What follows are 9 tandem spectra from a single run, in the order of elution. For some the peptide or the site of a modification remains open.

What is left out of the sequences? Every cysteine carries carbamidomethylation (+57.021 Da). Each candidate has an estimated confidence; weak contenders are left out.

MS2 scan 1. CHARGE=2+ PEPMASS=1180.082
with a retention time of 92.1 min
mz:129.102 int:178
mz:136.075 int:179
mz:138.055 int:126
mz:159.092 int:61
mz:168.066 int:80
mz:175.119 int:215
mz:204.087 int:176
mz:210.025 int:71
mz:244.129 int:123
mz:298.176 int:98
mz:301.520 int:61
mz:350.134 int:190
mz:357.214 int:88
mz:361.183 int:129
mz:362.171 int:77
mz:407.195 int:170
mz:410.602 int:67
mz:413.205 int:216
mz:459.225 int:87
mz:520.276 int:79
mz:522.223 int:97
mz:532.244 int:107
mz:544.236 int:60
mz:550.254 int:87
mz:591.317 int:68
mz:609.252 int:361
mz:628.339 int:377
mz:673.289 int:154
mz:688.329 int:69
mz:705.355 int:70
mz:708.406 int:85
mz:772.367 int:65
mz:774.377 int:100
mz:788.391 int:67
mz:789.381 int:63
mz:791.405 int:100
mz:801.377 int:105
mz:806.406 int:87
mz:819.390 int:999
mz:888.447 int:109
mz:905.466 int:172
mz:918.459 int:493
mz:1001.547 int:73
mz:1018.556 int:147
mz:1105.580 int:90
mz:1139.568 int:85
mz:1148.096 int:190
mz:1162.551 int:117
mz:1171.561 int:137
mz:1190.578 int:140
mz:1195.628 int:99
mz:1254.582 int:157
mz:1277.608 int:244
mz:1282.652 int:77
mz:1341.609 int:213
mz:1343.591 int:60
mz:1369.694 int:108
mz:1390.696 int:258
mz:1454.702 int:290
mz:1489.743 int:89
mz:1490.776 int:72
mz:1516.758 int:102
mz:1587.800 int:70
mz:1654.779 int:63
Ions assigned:
m/z 175.12: y1 +R
m/z 361.18: y3 +AD
m/z 628.34: y6 +PGI
m/z 1254.58: y12
m/z 1341.61: y13 +S
m/z 1454.70: y14 +L
m/z 244.13: b2 +KD
m/z 357.21: b3 +L
m/z 520.28: b4 +Y
m/z 591.32: b5 +A
m/z 705.36: b6 +N
m/z 806.41: b7 +T
m/z 905.47: b8 +V
m/z 1018.56: b9 +L
m/z 1105.58: b10 +S
m/z 819.39: y16-NH3 2+
m/z 688.33: b6-NH3
m/z 788.39: b7-H2O
m/z 789.38: b7-NH3
m/z 888.45: b8-NH3
m/z 1171.56: prec-NH3 2+
m/z 136.08: immonium Y
Top hit: KDLYANTVLSGGTTM(diox)FPGIADR (0.90)

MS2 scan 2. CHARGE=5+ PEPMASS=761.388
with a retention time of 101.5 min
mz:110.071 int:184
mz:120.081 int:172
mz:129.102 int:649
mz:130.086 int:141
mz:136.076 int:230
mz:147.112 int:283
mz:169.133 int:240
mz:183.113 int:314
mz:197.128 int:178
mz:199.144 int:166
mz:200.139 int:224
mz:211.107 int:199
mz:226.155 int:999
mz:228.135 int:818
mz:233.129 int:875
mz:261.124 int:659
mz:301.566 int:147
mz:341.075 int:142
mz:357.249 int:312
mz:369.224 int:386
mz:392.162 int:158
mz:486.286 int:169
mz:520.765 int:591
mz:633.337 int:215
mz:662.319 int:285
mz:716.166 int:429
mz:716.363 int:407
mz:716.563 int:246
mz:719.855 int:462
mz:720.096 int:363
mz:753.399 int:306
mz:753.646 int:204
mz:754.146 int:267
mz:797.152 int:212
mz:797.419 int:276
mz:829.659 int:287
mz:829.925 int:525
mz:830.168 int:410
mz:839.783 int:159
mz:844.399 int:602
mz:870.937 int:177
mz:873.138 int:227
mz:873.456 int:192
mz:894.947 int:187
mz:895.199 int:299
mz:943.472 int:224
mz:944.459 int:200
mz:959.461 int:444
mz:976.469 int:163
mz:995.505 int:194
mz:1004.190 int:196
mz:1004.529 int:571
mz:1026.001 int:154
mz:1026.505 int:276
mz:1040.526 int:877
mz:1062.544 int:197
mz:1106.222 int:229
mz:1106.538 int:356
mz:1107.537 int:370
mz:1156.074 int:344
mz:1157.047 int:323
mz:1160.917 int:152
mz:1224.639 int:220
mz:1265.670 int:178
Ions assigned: none made
Top hit: unassigned

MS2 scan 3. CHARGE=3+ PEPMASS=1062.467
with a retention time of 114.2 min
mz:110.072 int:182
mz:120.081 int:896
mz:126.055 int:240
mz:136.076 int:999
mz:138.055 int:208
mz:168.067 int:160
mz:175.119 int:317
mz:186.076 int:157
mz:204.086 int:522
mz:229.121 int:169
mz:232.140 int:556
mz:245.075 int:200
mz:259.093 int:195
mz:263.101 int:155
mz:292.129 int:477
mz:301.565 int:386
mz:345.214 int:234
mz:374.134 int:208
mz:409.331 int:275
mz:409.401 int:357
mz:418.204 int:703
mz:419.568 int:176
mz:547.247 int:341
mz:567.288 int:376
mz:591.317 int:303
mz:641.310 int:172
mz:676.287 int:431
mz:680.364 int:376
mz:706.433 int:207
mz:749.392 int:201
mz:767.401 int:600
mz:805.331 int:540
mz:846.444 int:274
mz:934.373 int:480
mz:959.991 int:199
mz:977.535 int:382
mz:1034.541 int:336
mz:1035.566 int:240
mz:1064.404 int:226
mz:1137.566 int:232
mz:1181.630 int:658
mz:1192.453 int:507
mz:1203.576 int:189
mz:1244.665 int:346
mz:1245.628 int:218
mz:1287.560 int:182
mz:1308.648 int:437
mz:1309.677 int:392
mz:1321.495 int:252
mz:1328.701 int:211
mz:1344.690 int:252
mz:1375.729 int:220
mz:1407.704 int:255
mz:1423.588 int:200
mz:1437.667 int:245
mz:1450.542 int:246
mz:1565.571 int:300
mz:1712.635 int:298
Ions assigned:
m/z 175.12: y1 +R
m/z 232.14: y2 +G
m/z 418.20: y4 +GE
m/z 547.25: y5 +E
m/z 676.29: y6 +E
m/z 805.33: y7 +E
m/z 934.37: y8 +E
m/z 1192.45: y10 +EE
m/z 1321.50: y11 +E
m/z 1450.54: y12 +E
m/z 1565.57: y13 +D
m/z 1712.64: y14 +F
m/z 567.29: b6
m/z 680.36: b7 +I
m/z 767.40: b8 +S
m/z 977.54: b10 +PL
m/z 1181.63: b12 +GF
m/z 591.32: b12 2+
m/z 1344.69: b13 +Y
m/z 749.39: b8-H2O
m/z 846.44: b9-H2O
m/z 245.08: int. DE
m/z 259.09: int. EE
m/z 263.10: int. FD
m/z 292.13: int. YQ
m/z 110.07: immonium H
m/z 120.08: immonium F
m/z 136.08: immonium Y
Top hit: ISAGTHISPLGFYQFDEEEEEEEEGEGR with an M+1 precursor (0.98)

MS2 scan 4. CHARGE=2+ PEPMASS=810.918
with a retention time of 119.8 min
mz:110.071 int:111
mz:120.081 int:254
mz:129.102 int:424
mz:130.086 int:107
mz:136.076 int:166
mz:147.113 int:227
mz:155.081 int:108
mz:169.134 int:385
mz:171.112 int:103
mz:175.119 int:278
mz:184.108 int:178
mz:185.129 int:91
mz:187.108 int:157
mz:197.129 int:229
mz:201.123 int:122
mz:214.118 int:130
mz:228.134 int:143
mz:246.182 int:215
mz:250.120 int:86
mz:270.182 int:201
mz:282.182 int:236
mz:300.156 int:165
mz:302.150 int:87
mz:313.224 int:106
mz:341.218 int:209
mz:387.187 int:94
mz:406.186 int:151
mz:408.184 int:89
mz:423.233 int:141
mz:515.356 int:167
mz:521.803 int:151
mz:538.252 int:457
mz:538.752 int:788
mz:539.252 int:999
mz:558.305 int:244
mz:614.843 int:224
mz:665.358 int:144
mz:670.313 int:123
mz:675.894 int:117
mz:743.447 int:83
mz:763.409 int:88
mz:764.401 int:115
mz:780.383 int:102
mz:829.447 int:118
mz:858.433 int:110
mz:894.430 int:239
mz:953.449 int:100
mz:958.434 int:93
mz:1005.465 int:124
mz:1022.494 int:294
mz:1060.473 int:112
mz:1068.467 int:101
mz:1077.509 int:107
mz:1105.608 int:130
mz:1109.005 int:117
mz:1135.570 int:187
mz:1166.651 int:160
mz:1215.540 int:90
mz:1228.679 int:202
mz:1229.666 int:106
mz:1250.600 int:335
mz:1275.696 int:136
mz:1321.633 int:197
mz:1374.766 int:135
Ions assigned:
m/z 175.12: y1 +R
m/z 423.23: y3 +TF
m/z 665.36: y5 +EI
m/z 780.38: y6 +D
m/z 894.43: y7 +N
m/z 1022.49: y8 +Q
m/z 1135.57: y9 +L
m/z 1250.60: y10 +D
m/z 1321.63: y11 +A
m/z 187.11: b2 +VS
m/z 1005.47: y8-NH3
m/z 282.18: b3-H2O
m/z 1068.47: b10-NH3
m/z 300.16: int. LAD
m/z 387.19: int. SLAD
m/z 120.08: immonium F
Top hit: VSLADLQNDEITFR (0.99)

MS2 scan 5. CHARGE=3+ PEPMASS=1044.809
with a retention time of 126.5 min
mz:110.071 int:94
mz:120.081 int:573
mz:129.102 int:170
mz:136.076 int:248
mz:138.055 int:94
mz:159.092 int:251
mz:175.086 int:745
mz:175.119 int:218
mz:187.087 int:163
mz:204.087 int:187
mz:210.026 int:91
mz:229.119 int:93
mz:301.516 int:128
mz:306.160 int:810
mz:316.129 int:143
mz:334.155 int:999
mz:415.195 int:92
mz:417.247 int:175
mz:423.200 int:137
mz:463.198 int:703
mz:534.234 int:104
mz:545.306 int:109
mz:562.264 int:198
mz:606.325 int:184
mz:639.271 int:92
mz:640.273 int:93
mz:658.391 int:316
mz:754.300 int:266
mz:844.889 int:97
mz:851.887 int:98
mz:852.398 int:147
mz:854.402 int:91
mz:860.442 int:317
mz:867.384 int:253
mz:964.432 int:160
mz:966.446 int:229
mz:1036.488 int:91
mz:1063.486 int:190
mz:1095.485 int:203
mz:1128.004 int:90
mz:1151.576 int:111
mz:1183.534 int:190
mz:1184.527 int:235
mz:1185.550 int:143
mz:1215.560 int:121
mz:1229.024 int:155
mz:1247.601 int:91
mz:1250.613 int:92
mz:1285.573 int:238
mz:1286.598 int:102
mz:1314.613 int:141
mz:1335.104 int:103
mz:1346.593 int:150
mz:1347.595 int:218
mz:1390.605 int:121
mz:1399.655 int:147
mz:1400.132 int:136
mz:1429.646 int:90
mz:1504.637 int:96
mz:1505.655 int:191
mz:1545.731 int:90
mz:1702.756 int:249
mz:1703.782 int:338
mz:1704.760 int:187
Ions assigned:
m/z 175.12: y1 +R
m/z 417.25: y3 +LE
m/z 545.31: y4 +Q
m/z 658.39: y5 +L
m/z 860.44: y7 +SD
m/z 1185.55: y10 +H(ox)GD
m/z 1704.76: y15
m/z 1400.13: y25 2+
m/z 334.16: b2 +FW
m/z 463.20: b3 +E
m/z 562.26: b4 +V
m/z 1128.00: b20-H2O 2+
m/z 1229.02: b22-H2O 2+
m/z 1285.57: b23-H2O 2+
m/z 306.16: a2
m/z 229.12: int. EV
m/z 316.13: int. WE
m/z 415.20: int. WEV
m/z 423.20: int. HGID
m/z 110.07: immonium H
m/z 120.08: immonium F
m/z 136.08: immonium Y
m/z 159.09: immonium W
Top hit: FWEVISDEHGIDPTGTYH(ox)GDSDLQLER (0.35)

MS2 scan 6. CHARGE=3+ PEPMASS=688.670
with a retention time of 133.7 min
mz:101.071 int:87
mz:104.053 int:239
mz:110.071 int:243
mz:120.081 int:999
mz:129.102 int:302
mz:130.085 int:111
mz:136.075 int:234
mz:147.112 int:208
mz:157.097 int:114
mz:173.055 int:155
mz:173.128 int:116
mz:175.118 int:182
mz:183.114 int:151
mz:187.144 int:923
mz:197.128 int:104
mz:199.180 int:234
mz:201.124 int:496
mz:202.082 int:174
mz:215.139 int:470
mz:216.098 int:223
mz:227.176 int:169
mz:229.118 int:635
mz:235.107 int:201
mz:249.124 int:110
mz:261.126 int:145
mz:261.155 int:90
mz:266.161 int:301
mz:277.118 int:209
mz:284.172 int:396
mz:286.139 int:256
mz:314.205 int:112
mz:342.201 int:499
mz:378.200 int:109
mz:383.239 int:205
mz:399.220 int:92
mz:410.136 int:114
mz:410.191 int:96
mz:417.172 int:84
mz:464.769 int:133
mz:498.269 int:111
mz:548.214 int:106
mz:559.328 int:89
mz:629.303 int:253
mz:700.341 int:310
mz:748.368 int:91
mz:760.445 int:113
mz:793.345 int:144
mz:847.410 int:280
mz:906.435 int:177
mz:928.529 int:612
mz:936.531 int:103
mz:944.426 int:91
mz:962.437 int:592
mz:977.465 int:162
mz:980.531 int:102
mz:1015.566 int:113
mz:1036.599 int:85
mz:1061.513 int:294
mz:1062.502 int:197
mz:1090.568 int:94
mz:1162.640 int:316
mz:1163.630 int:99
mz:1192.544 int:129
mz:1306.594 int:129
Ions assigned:
m/z 147.11: y1 +K
m/z 284.17: y2 +H
m/z 383.24: y3 +V
m/z 498.27: y4 +D
m/z 629.30: y5 +M
m/z 700.34: y6 +A
m/z 847.41: y7 +F
m/z 962.44: y8 +D
m/z 1061.51: y9 +V
m/z 1192.54: y10 +M
m/z 1306.59: y11 +N
m/z 229.12: b2 +LD
m/z 342.20: b3 +L
m/z 129.10: y1-H2O
m/z 130.09: y1-NH3
m/z 266.16: y2-H2O
m/z 944.43: y8-H2O
m/z 201.12: a2
m/z 314.21: a3
m/z 199.18: int. LL-CO
m/z 202.08: int. SN
m/z 216.10: int. NT
m/z 227.18: int. LL
m/z 417.17: int. SNTN
m/z 104.05: immonium M
m/z 110.07: immonium H
m/z 120.08: immonium F
Top hit: LDLLSNTNMVDFAMDVHK with an M+1 precursor (0.98)

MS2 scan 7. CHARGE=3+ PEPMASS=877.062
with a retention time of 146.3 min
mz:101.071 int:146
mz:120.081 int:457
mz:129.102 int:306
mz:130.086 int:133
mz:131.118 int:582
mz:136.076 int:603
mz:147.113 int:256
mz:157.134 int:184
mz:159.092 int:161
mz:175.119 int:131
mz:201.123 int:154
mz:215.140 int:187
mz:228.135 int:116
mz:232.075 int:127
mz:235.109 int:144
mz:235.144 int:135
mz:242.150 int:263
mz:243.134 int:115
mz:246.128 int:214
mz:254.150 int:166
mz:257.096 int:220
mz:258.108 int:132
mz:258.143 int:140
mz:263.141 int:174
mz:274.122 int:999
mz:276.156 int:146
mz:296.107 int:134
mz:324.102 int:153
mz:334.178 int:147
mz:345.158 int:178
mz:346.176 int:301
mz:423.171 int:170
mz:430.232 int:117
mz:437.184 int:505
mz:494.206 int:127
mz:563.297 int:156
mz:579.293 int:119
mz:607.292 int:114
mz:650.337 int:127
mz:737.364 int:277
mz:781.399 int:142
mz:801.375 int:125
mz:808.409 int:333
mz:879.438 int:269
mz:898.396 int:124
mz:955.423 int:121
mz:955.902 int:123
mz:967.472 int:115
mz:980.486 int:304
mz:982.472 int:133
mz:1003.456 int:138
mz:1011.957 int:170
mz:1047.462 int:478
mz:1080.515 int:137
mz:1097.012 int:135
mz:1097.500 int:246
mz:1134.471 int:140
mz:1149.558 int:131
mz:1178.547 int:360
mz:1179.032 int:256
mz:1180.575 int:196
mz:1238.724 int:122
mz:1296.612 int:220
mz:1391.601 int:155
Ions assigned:
m/z 147.11: y1 +K
m/z 276.16: y2 +E
m/z 563.30: y5 +SSL
m/z 650.34: y6 +S
m/z 737.36: y7 +S
m/z 808.41: y8 +A
m/z 879.44: y9 +A
m/z 980.49: y10 +T
m/z 955.42: y17 2+
m/z 1011.96: y18 2+ +L
m/z 1047.46: y19 2+ +A
m/z 1097.01: y20 2+ +V
m/z 1178.55: y21 2+ +Y
m/z 274.12: b2 +LC
m/z 437.18: b3 +Y
m/z 607.29: b5 +VA
m/z 982.47: b8 +LDF
m/z 129.10: y1-H2O
m/z 130.09: y1-NH3
m/z 258.14: y2-H2O
m/z 1003.46: y18-NH3 2+
m/z 246.13: a2
m/z 579.29: a5
m/z 201.12: int. SL
m/z 215.14: int. LE-CO
m/z 235.14: int. YV-CO
m/z 243.13: int. LE
m/z 258.11: int. QE
m/z 263.14: int. YV
m/z 296.11: int. CY-CO
m/z 324.10: int. CY
m/z 334.18: int. YVA
m/z 423.17: int. CYV
m/z 494.21: int. CYVA
m/z 101.07: immonium Q
m/z 120.08: immonium F
m/z 136.08: immonium Y
Top hit: LCYVALDFEQEMQTAASSSSLEK, carrying a sodium ion in place of a proton (+21.982 Da) at an undetermined site (0.90)

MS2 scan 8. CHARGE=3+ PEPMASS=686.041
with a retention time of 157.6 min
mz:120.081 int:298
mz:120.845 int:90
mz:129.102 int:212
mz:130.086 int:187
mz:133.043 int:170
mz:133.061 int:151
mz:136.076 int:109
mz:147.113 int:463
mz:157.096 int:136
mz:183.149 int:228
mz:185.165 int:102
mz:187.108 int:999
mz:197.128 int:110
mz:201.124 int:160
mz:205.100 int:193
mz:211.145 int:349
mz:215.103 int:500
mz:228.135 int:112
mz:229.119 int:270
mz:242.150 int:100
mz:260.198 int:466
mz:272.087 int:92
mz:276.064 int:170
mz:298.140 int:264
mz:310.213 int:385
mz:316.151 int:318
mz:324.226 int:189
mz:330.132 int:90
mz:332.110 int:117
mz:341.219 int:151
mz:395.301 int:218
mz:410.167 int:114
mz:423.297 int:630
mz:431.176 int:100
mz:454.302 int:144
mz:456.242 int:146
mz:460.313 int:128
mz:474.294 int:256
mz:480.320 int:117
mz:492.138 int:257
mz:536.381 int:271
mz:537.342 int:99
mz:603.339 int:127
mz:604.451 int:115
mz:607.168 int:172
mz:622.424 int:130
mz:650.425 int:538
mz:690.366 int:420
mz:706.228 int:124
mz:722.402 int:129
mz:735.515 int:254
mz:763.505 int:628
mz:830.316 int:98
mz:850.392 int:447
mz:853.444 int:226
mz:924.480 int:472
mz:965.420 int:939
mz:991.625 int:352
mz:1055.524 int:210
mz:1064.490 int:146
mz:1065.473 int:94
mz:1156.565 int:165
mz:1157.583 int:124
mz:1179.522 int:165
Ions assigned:
m/z 147.11: y1 +K
m/z 260.20: y2 +I
m/z 474.29: y4 +DV
m/z 603.34: y5 +E
m/z 690.37: y6 +S
m/z 850.39: y7 +C
m/z 965.42: y8 +D
m/z 1064.49: y9 +V
m/z 1179.52: y10 +D
m/z 211.15: b2 +LP
m/z 324.23: b3 +I
m/z 423.30: b4 +V
m/z 536.38: b5 +I
m/z 650.43: b7 +GG
m/z 763.51: b8 +L
m/z 991.63: b10 +LD
m/z 129.10: y1-H2O
m/z 130.09: y1-NH3
m/z 183.15: a2
m/z 395.30: a4
m/z 735.52: a8
m/z 187.11: int. DV-CO
m/z 201.12: int. LD-CO
m/z 215.10: int. DV
m/z 228.14: int. IGG
m/z 229.12: int. LD
m/z 276.06: int. DC
m/z 310.21: int. PIV
m/z 330.13: int. DVD
m/z 332.11: int. SED
m/z 341.22: int. IGGL
m/z 431.18: int. SEDV
m/z 480.32: int. PIVIG
m/z 492.14: int. DCSE
m/z 537.34: int. PIVIGG
m/z 133.04: immonium C(cam)
Top hit: LPIVIGGLLDVDCSEDVIK with an M+1 precursor (0.99)

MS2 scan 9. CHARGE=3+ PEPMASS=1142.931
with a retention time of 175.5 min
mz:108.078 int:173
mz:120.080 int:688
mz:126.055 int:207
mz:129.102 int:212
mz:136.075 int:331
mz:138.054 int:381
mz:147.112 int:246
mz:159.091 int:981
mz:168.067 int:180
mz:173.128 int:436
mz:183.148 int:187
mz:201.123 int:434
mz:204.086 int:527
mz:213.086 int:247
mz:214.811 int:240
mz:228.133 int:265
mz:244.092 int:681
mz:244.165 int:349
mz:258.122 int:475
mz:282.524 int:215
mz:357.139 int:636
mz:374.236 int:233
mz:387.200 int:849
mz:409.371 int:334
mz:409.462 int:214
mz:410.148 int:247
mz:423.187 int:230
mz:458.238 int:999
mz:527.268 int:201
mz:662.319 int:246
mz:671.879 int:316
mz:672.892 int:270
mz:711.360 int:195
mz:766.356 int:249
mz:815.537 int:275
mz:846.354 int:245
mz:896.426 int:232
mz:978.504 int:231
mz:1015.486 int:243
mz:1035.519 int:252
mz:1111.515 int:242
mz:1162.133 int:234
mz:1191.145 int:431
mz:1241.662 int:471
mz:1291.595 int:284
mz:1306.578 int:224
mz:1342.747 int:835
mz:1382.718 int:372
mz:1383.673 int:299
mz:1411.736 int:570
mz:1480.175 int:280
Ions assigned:
m/z 147.11: y1 +K
m/z 374.24: y4 +GAV
m/z 244.17: y5 2+ +L
m/z 815.54: y8 +KSL
m/z 1342.75: y13
m/z 671.88: y13 2+
m/z 1191.15: y23 2+
m/z 1241.66: y24 2+ +T
m/z 1411.74: y28 2+
m/z 201.12: b2 +SI
m/z 387.20: b3 +W
m/z 458.24: b4 +A
m/z 662.32: b6 +FG
m/z 129.10: y1-H2O
m/z 173.13: a2
m/z 213.09: int. PD
m/z 228.13: int. GAV
m/z 258.12: int. WA
m/z 120.08: immonium F
m/z 159.09: immonium W
Top hit: SIWAFGPDATGPN(deam)ILVDDTLPSEVDKSLLGAVK (0.70); alternatively SIWAFGPDATGPNILVDDTLPSEVDKSLLGAVK with an M+1 precursor (0.20)
The extra dalton could be deamidation or an isotope peak.

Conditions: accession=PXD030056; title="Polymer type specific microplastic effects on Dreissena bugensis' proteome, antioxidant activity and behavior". Origin (species): Dreissena rostriformis bugensis. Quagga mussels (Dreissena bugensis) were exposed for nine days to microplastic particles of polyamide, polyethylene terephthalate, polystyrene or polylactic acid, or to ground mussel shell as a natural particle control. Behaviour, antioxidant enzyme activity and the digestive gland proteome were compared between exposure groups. Conditions of this sample: material: digestive gland. Proteins were proteolysed with trypsin. MS used: Q Exactive HF-X.